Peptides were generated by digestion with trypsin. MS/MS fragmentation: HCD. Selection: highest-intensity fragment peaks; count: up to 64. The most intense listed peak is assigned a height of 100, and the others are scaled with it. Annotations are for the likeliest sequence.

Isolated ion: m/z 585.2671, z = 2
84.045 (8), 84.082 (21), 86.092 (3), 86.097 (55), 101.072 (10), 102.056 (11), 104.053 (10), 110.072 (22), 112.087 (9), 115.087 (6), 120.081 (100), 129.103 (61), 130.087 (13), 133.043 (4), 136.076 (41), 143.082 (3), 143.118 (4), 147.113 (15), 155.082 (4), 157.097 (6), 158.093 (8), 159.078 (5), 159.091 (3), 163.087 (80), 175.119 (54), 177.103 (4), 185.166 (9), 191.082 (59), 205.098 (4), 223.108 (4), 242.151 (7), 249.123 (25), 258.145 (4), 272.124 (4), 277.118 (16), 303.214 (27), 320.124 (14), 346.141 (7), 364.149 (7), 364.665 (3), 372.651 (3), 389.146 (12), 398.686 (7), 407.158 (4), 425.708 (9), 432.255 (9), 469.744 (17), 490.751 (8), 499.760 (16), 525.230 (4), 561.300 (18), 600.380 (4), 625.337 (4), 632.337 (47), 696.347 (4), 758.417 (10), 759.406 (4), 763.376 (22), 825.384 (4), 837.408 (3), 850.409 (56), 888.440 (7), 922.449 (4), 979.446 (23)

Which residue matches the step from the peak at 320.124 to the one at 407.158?
Difference 87.034, in line with serine (S) (residue mass 87.032).

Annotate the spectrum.
175.119: y1 | 303.214: y2 | 432.255: y3 | 561.300: y4 | 632.337: y5 | 763.376: y6 | 850.409: y7 | 425.708: y7^2+ | 979.446: y8 | 191.082: b1 | 320.124: b2 | 407.158: b3 | 158.093: y1-17 | 389.146: b3-18 | 163.087: a1 | 258.145: int(EK) | 84.045: immonium E-18 | 84.082: immonium K-17 | 102.056: immonium E | 104.053: immonium M | 112.087: immonium R-17 | 120.081: immonium F

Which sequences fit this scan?
[Carbamyl]-FESMAEEKR
Chance of being right: 99%
Other contenders: none close

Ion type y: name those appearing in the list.
y1, y2, y3, y4, y5, y6, y7 and y8.

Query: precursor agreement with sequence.
m/z calculated: 585.2664. Resulting error: +1.2 ppm.

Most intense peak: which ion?
mz=120.081; ion=immonium F; description=the immonium ion of phenylalanine